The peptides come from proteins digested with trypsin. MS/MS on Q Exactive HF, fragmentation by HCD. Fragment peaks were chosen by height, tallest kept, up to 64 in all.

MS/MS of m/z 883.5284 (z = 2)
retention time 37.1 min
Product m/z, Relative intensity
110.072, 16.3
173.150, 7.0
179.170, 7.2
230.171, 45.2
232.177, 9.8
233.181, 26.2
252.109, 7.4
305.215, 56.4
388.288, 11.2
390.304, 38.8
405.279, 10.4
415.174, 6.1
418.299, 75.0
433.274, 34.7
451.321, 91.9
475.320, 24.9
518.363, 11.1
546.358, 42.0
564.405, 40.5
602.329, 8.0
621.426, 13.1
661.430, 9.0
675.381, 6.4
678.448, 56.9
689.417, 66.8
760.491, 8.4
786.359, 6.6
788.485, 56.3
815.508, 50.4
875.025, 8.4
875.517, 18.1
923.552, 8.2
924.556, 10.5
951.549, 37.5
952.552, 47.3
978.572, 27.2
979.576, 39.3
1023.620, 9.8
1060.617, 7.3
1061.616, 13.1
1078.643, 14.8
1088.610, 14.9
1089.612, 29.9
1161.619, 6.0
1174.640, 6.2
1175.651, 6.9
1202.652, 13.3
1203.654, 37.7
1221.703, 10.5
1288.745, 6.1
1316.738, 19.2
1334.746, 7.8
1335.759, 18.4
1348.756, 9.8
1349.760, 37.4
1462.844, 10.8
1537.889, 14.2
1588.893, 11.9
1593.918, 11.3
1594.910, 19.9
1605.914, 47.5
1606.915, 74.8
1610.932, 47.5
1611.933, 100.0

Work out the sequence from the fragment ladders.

At charge 2+, a precursor m/z of 883.5284 gives a neutral mass of 1765.042 Da.

The y ladder begins at 19.018 (water plus a proton) and is read from the C-terminus:
y1 451.321: +432.303 = K(+304.21)
y2 564.405: +113.084 = L/I
y3 678.448: +114.043 = N
y4 815.508: +137.060 = H
y5 978.572: +163.064 = Y
y(n) 1348.756: +370.184 = an unassigned stretch
Final y -> MH+: 417.29 = L/I with the terminal +304.21

Start at 1.007 (a proton) and follow the b series from the N-terminus:
b1 418.299: +417.292 = L/I with the terminal +304.21
b2 475.320: +57.021 = G
b3 546.358: +71.038 = A
b4 689.417: +143.059 = E(+14.02)
b5 788.485: +99.068 = V
b6 951.549: +163.064 = Y
b7 1088.610: +137.061 = H
b8 1202.652: +114.042 = N
What remains between the final b ion and the whole peptide (MH+, less water)? 545.39 = maybe K(+304.21) + L/I; order not shown

Peptide match [+304.2071]-IGAE[+14.0157]VYHNLK[+304.2071]; calc. mass 1765.038 Da. Telling L from I takes more than these masses.

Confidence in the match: 90%
Peak annotations: y1 at 451.321 | b1 at 418.299 | b4 at 689.417 | y3 at 678.448 | cleaved tag at 305.215 | b5 at 788.485 | y4 at 815.508 | b3 at 546.358 | y2 at 564.405 | a1 at 390.304 | b6 at 951.549 | y5 at 978.572 | b2 at 475.320 | immonium H at 110.072 | b7 at 1088.610 | b8 at 1202.652 | a3 at 518.363 | y9 at 1348.756 | a5 at 760.491 | a6 at 923.552 | internal-HN at 252.109 | y6-17 at 1060.617 | internal-YHN at 415.174